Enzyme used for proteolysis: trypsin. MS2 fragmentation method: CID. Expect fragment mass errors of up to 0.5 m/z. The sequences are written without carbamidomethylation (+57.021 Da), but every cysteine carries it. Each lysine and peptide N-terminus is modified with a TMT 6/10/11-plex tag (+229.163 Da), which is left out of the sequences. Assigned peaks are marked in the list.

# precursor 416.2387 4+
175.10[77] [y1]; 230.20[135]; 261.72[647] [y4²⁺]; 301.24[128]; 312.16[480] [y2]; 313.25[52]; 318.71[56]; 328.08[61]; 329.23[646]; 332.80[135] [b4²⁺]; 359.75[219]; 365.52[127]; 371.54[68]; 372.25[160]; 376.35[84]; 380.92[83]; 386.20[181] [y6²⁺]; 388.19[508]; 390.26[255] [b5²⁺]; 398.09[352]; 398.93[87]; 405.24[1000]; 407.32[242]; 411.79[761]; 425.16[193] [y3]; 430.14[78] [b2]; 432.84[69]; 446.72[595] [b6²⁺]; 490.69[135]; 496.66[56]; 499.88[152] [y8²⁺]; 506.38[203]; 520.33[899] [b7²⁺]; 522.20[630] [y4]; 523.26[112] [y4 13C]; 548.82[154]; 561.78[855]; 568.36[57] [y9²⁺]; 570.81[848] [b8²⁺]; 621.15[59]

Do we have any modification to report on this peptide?
No, none.

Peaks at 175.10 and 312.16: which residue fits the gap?
Taking the difference yields 137.06, in agreement with histidine (H), residue mass 137.06.

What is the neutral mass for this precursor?
Applying (m/z − 1.00728) × 4 yields 1660.926 Da.

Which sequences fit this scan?
SLPHDLFTPLHR
Match probability: 99%

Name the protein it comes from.
Leucine-rich repeat-containing protein 4B (Lrrc4b, P0C192), residues 293 to 304.

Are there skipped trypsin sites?
The peptide contains none.

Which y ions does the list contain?
y1, y2, y3, y4, y6, y8 and y9.